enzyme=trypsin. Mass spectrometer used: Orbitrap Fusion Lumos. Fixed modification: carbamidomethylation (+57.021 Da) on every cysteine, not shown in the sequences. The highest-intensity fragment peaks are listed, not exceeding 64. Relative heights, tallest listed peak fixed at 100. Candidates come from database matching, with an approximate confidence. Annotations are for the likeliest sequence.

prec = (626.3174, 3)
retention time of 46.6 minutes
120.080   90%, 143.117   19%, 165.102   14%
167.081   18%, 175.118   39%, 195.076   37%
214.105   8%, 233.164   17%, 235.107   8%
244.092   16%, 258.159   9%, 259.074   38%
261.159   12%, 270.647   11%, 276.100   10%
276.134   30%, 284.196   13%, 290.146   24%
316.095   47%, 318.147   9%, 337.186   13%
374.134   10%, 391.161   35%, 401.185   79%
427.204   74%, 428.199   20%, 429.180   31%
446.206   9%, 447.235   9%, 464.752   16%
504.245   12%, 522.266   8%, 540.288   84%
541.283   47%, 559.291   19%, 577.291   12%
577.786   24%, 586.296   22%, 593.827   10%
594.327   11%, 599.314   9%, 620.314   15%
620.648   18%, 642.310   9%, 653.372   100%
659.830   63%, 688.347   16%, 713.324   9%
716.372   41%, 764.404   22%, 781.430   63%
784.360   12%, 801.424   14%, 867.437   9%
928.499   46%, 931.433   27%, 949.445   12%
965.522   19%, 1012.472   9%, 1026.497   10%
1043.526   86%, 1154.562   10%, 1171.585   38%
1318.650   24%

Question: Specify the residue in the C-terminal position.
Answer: R, arginine.

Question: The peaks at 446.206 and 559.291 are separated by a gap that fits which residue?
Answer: Subtraction gives 113.085, which matches the residue mass of leucine or isoleucine (L/I) (113.084).

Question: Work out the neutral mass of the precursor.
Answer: The expression (m/z − 1.00728) × 3 evaluates to 1875.930 Da.

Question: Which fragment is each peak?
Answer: 175.118 -> y1 +R | 290.146 -> y2 +D | 427.204 -> y3 +H | 214.105 -> y3(2+) | 540.288 -> y4 +L | 270.647 -> y4(2+) | 653.372 -> y5 +L | 781.430 -> y6 +Q | 928.499 -> y7 +F | 464.752 -> y7(2+) | 1043.526 -> y8 +D | 522.266 -> y8(2+) | 1171.585 -> y9 +Q | 586.296 -> y9(2+) | 1318.650 -> y10 +F | 659.830 -> y10(2+) | 716.372 -> y11(2+) +I | 801.424 -> y13(2+) +GI | 276.100 -> b2 +QM(ox) | 446.206 -> b4 +GI | 559.291 -> b5 +I | 949.445 -> b8 +FQD | 764.404 -> y6-17 | 1026.497 -> y8-17 | 1154.562 -> y9-17 | 577.291 -> y9-18(2+) | 577.786 -> y9-17(2+) | 259.074 -> b2-17 | 316.095 -> b3-17 | 428.199 -> b4-18 | 429.180 -> b4-17 | 541.283 -> b5-18 | 688.347 -> b6-18 | 931.433 -> b8-18 | 620.314 -> precursor-18(3+) | 233.164 -> internal-IF-28 | 244.092 -> internal-QD | 261.159 -> internal-IF | 276.134 -> internal-FQ | 284.196 -> internal-GII | 318.147 -> internal-M(ox)GI | 391.161 -> internal-FQD | 504.245 -> internal-IFQD | 120.080 -> imm. F | 620.648 -> precursor-18(3+) iso1

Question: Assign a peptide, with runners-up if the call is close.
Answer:
1) QM(ox)GIIFQDFQLLHDR (99%)

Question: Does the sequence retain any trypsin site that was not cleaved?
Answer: None present.

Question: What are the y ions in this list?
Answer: y1, y2, y3, y4, y5, y6, y7, y8, y9, y10, y11 and y13.